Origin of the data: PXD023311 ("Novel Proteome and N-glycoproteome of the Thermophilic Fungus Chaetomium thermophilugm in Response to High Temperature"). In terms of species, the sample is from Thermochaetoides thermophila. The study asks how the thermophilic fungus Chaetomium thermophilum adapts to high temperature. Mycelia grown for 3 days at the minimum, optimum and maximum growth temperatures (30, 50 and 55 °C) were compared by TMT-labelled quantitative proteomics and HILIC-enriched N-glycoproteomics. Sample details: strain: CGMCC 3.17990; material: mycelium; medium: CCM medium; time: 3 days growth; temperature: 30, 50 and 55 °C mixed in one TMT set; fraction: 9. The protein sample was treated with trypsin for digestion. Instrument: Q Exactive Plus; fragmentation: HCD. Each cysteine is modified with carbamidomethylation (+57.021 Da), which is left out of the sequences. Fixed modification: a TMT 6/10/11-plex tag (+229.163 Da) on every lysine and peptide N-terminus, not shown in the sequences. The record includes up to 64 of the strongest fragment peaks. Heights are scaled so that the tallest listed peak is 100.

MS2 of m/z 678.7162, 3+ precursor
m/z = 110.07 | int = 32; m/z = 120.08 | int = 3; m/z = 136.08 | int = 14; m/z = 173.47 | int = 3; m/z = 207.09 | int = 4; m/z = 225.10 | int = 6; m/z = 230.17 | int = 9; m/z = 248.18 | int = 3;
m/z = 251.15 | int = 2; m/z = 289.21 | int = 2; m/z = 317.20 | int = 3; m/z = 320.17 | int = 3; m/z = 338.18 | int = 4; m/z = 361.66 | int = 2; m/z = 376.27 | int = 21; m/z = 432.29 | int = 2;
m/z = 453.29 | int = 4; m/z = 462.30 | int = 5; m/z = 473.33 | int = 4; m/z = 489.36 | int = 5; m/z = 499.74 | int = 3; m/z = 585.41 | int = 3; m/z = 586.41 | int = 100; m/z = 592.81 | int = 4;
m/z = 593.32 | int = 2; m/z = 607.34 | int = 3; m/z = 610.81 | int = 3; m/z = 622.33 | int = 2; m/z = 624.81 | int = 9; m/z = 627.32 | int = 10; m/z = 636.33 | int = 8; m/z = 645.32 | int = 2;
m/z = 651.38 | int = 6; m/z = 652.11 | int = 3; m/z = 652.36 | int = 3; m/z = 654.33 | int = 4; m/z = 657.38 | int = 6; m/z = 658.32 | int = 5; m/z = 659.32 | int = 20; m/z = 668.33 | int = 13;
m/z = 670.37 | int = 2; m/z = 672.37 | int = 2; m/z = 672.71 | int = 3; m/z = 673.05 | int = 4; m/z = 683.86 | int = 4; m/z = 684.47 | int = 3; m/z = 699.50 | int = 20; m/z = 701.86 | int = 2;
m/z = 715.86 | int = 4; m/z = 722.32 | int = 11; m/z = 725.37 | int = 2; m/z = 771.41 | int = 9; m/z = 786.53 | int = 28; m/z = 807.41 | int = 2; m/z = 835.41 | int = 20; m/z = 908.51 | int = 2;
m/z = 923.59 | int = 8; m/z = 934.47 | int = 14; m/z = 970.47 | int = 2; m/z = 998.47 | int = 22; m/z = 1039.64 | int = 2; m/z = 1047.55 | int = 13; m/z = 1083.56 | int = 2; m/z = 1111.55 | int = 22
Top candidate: SM[Oxidation]EEIYLHSLPIK
ID confidence: confident
Peak annotations:
110.07  imm(H)
136.08  imm(Y)
207.09  internal-HS-H2O
225.10  internal-HS
230.17  cleaved tag
251.15  internal-LH
289.21  a(1)
317.20  b(1)
320.17  internal-LHS-H2O
338.18  internal-LHS
376.27  y(1)
453.29  y(6)-H2O++
462.30  y(6)++
489.36  y(2)
586.41  y(3)
624.81  b(8)++
657.38  prec-CH4SO+++
658.32  b(4)-CH4SO
659.32  b(9)-H2O++
668.33  b(9)++
672.71  prec-H2O+++
673.05  prec-NH3+++
699.50  y(4)
715.86  b(10)-H2O++
722.32  b(4)
771.41  b(5)-CH4SO
786.53  y(5)
807.41  a(5)
835.41  b(5)
923.59  y(6)
934.47  b(6)-CH4SO
970.47  a(6)
998.47  b(6)
1047.55  b(7)-CH4SO
1083.56  a(7)
1111.55  b(7)